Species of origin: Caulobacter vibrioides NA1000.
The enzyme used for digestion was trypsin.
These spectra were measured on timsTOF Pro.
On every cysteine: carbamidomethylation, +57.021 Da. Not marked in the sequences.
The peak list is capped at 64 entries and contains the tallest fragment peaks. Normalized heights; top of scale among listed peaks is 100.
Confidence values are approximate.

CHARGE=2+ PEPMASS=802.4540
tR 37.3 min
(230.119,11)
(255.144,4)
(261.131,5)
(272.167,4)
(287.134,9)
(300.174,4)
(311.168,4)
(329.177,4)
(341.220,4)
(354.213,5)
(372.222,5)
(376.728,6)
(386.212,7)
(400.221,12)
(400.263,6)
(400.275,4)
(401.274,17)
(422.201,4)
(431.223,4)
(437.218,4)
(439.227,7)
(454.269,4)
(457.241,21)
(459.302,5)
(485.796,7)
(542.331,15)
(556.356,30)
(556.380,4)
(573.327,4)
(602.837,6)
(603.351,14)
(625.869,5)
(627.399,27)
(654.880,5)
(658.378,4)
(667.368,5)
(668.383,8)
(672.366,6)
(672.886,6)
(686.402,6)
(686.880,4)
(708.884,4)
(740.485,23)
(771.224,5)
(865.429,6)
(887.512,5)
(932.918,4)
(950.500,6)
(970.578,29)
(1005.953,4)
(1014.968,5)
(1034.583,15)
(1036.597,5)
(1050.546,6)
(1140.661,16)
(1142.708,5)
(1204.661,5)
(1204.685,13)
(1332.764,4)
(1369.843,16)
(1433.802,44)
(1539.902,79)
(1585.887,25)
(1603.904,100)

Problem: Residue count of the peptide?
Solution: Number of residues: 15.

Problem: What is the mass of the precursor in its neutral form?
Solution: Computed: 1602.893 Da. Method: (m/z − 1.00728) × 2.

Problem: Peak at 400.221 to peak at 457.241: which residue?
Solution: The spacing comes out at 57.020. That corresponds to glycine (G), residue mass 57.021.

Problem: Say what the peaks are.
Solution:
y2 +PR: 272.167
y3 +K: 400.263
y5 +GV: 556.356
y6 +A: 627.399
y7 +L: 740.485
y8 +M[Oxidation]: 887.512
y9 +F: 1034.583
y11 +GI: 1204.685
y11++: 602.837
y12 +Q: 1332.764
y13 +T: 1433.802
b4: 400.221
b5 +G: 457.241
b12: 1204.661
y2-NH3: 255.144
y9-CH4SO: 970.578
y13-NH3++: 708.884
b5-H2O: 439.227
a4: 372.222
precursor: 1603.904
int. TQG: 287.134
int. LAGV: 341.220

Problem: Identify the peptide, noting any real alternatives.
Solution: AVTQGIFM[Oxidation]LAGVKPR
Certainty: secure

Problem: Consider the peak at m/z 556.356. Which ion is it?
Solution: m/z 556.356 represents y5, namely the last 5 residues (GVKPR), charge 1+.

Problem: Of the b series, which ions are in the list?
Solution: b4, b5 and b12.